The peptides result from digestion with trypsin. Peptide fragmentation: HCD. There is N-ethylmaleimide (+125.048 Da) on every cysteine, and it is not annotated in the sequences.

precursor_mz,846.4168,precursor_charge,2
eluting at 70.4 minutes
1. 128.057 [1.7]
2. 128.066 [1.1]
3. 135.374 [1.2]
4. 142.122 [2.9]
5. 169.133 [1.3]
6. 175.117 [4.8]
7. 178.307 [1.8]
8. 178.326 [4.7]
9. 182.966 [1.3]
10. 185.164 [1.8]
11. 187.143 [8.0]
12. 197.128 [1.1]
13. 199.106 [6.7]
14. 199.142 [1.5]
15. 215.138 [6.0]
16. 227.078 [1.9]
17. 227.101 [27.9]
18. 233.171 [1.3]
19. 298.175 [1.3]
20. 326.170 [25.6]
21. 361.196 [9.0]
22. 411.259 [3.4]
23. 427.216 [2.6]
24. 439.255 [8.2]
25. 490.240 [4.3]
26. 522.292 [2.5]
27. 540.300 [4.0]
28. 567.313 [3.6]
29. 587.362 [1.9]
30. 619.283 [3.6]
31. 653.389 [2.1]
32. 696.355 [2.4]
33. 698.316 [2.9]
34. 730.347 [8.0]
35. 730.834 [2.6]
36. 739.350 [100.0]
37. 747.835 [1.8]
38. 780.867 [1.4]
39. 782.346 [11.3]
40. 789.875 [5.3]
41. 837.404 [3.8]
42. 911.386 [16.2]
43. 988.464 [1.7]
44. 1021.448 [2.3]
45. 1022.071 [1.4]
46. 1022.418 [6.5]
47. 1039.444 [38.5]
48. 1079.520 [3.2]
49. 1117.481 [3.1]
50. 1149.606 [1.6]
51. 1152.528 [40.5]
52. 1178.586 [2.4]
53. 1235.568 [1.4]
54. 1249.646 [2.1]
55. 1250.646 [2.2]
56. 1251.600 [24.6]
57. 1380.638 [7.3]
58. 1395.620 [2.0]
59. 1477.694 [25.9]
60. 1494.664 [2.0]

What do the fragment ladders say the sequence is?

Precursor neutral mass is 1690.819 Da (m/z 846.4168, charge state 2+).

The y ladder begins at 19.018 (water plus a proton) and is read from the C-terminus:
y1 175.117: +156.099 = R
y2 361.196: +186.079 = W
y3 490.240: +129.044 = E
y4 619.283: +129.043 = E
y5 782.346: +163.063 = Y
y6 911.386: +129.040 = E
y7 1039.444: +128.058 = Q
y8 1152.528: +113.084 = L/I
y9 1251.600: +99.072 = V
y10 1380.638: +129.038 = E
y11 1477.694: +97.056 = P
The last y ion falls 214.13 short of MH+, which corresponds to a gap that may be L/I + T (this step gives no order)

Reading from the N-terminal end, the b series starts at a proton (1.007):
b2 215.138: +214.131 = a gap that may be L/I + T (this step gives no order)
b? 540.300: +325.162 = a gap that this step does not resolve
b? 653.389: +113.089 = L/I

Sequence with mass gaps: [214.131 Da]PEVLQEYEEWR. Mass does not tell L from I, so L stands for either.

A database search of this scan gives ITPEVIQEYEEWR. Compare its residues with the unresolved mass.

214.131 = IT (calculated 214.132)
Calculated mass 1690.820 Da; observed 1690.819 Da.

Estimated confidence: almost certain, 99%
Annotated peaks: 739.350 (y11 2+), 1152.528 (y8), 1039.444 (y7), 227.101 (PE internal), 1477.694 (y11), 326.170 (PEV internal), 1251.600 (y9), 911.386 (y6), 782.346 (y5), 361.196 (y2), 439.255 (PEVI internal), 730.347 (y11-H2O 2+), 187.143 (a2), 1380.638 (y10), 199.106 (TP internal), 1022.418 (y7-NH3), 215.138 (b2), 789.875 (y12 2+), 175.117 (y1), 490.240 (y3), 540.300 (b5), 837.404 (p-H2O 2+), 567.313 (PEVIQ internal), 619.283 (y4), 427.216 (TPEV internal), 730.834 (y11-NH3 2+), 522.292 (b5-H2O), 696.355 (PEVIQE internal), 1021.448 (y7-H2O), 653.389 (b6), 780.867 (y12-H2O 2+), 197.128 (b2-H2O)